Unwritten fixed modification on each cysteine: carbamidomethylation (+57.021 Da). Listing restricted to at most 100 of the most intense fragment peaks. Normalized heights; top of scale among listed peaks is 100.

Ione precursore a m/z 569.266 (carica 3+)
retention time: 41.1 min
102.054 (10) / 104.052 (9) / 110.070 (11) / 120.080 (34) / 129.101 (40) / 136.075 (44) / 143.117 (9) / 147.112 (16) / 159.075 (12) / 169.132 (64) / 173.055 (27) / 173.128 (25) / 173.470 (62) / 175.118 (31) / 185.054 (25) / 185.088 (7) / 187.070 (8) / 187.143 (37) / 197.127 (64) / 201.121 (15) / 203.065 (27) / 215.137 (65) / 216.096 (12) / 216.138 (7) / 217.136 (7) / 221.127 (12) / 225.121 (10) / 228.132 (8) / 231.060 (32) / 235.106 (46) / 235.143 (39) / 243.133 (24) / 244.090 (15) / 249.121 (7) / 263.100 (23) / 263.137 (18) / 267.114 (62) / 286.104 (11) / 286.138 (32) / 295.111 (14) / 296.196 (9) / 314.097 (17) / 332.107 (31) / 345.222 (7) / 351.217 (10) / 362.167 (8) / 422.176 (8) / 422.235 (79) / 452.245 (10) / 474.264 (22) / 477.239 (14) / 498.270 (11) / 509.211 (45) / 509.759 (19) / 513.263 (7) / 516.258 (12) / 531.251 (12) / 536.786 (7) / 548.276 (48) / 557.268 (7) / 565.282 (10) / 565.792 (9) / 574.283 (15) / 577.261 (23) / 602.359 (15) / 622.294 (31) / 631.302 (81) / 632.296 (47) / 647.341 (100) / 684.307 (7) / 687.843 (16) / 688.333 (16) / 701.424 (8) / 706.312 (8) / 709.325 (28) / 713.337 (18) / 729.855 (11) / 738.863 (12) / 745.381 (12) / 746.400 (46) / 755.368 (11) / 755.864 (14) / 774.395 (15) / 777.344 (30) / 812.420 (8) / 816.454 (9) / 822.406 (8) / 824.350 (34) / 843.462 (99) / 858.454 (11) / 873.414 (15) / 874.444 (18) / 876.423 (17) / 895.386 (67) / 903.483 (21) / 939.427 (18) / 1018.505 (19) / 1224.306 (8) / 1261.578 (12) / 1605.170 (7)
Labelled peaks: 175.12 (y1) | 345.22 (y3) | 474.26 (y4) | 602.36 (y5) | 701.42 (y6) | 351.22 (y6^2+) | 816.45 (y7) | 903.48 (y8) | 452.25 (y8^2+) | 1018.51 (y9) | 509.76 (y9^2+) | 574.28 (y10^2+) | 631.30 (y11^2+) | 687.84 (y12^2+) | 231.06 (b2) | 332.11 (b3) | 622.29 (y11-18^2+) | 729.86 (y13-17^2+) | 314.10 (b3-18) | 203.07 (a2) | 102.05 (imm. E)
What it could be:
* DDTINEDSDVKEAVR | confident, 99%
PTMs: none; Elemental formula: C68H112N20O31; Calculated mass: 1704.7802 Da; Backbone bonds with an ion: 12 of 14; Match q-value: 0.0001; Source protein: Cytochrome b-c1 complex subunit 7 (H4Q32_006218, A0ABQ8LQH2); Organism: Labeo rohita; Precursor neutral mass: 1704.776 Da

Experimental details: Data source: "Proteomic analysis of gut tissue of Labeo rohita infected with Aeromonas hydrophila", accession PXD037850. Sample from Labeo rohita. The sample: material: intestine tissue; treatment: vehicle (PBS injection); time: 48 hours post infection. Peptides were produced with trypsin as the protease. The instrument was Orbitrap Fusion, and the fragmentation method was HCD.